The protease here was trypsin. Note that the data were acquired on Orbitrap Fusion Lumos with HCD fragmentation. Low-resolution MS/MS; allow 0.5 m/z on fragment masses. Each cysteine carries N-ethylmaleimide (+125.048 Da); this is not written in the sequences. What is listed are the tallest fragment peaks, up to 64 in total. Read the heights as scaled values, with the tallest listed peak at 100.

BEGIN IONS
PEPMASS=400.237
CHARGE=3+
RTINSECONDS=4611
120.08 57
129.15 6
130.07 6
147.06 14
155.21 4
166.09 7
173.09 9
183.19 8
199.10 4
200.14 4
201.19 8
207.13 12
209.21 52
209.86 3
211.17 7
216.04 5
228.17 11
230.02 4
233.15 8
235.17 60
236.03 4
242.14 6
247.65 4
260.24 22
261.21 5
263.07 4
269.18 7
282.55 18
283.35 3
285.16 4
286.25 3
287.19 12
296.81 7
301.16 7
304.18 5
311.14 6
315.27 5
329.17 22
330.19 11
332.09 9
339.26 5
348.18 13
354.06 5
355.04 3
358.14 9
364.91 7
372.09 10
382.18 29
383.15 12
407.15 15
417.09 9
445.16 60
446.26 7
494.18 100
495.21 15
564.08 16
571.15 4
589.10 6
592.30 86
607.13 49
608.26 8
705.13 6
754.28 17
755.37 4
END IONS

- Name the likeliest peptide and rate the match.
  PHPLFLSFIK
Match confidence: 0.99

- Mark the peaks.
  120.08 is immonium F; 147.06 is y1; 207.13 is a2; 235.17 is b2; 242.14 is y2-H2O; 260.24 is y2; 296.81 is b5(2+); 332.09 is b3; 407.15 is y3; 417.09 is a4; 445.16 is b4; 446.26 is b4 13C; 494.18 is y4; 495.21 is y4 13C; 592.30 is b5; 607.13 is y5; 608.26 is y5 13C; 754.28 is y6; 755.37 is y6 13C